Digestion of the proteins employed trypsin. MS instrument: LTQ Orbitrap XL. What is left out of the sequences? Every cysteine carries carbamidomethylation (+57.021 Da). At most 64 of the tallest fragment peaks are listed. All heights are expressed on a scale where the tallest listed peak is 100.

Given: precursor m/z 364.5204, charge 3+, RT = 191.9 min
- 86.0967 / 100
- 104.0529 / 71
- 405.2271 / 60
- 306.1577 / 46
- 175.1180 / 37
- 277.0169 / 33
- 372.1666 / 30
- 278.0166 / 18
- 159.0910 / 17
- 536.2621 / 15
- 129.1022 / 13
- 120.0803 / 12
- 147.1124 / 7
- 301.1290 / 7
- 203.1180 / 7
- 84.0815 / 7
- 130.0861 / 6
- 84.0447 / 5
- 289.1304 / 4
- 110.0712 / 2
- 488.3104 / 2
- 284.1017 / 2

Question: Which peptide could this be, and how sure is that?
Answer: WNALAMVMR
Conf.: very high, 99%

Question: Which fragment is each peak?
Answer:
immonium L/I	86.10
immonium M	104.05
immonium W	159.09
y1	175.12
y3++	203.12
b2-NH3	284.10
y2-NH3	289.13
b2	301.13
y2	306.16
b3	372.17
y3	405.23
y4	536.26

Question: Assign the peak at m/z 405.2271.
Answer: m/z 405.2271 represents y3, namely the last 3 residues (VMR), charge 1+.

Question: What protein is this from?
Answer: Pyruvate dehydrogenase E1 component (aceE, Q88QZ5), residues 82 to 90.

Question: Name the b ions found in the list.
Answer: b2 and b3.

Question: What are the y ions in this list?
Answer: y1, y2, y3 and y4.